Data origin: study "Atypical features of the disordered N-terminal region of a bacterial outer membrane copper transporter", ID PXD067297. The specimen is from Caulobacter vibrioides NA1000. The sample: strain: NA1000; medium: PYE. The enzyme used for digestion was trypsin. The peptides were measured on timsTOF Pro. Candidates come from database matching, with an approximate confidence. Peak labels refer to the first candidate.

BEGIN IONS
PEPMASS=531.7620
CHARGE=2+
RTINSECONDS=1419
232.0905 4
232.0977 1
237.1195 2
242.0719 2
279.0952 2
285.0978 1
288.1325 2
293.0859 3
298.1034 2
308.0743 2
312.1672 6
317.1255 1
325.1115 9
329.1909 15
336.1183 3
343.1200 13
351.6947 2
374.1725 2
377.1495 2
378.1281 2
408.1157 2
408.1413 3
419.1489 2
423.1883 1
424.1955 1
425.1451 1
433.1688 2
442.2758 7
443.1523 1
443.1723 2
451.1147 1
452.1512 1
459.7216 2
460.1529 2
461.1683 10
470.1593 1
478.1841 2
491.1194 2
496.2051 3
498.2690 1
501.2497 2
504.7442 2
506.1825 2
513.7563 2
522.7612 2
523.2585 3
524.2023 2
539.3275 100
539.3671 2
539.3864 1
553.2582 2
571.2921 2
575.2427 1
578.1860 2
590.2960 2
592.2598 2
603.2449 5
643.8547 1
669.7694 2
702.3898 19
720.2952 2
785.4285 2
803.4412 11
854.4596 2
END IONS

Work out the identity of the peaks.
a3 at 232.0905; y3-NH3 at 312.1672; y3 at 329.1909; b4-H2O at 343.1200; y6^2 at 351.6947; y4 at 442.2758; a5 at 496.2051; b5-H2O at 506.1825; parent-H2O^2 at 522.7612; b5 at 524.2023; y5 at 539.3275; b6-H2O at 603.2449; y6 at 702.3898; y7-H2O at 785.4285; y7 at 803.4412

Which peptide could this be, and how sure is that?
DGSTYPIPGR 0.99

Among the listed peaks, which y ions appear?
y3, y4, y5, y6 and y7.

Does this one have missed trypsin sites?
No site was missed.